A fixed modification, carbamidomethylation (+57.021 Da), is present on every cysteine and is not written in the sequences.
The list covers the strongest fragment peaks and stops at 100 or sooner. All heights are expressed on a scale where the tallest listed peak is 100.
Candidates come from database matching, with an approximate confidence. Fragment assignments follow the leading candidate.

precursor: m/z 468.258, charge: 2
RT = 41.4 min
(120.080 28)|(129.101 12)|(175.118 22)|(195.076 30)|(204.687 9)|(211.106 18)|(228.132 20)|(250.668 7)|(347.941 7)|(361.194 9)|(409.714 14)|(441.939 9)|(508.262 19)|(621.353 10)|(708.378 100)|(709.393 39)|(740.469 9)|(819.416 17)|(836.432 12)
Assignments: 175.12 -> y1 +R; 361.19 -> y2 +W; 508.26 -> y3 +F; 621.35 -> y4 +I; 708.38 -> y5 +S; 836.43 -> y6 +Q; 228.13 -> b2 +VQ; 819.42 -> y6-NH3; 409.71 -> y6-H2O 2+; 211.11 -> b2-NH3; 120.08 -> imm. F
Peptide: VQSIFWR, probability 0.99
Modified residues: none; Formula: C45H66N12O10; Monoisotopic mass: 934.5025 Da; Matched intensity: 69%; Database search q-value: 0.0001; Source protein: F-box domain-containing protein (CELE_T10E9.1, O01606); Residues: 154-160; Protein's organism: Caenorhabditis elegans; Neutral mass: 934.501 Da

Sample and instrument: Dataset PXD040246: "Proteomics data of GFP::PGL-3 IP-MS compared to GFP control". This one is from Caenorhabditis elegans. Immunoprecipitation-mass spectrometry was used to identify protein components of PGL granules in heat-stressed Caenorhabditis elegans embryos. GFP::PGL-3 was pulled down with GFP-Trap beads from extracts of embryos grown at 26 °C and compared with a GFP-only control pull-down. Digested with trypsin. Fragmentation was carried out by HCD, with Orbitrap Exploris 480 as the instrument.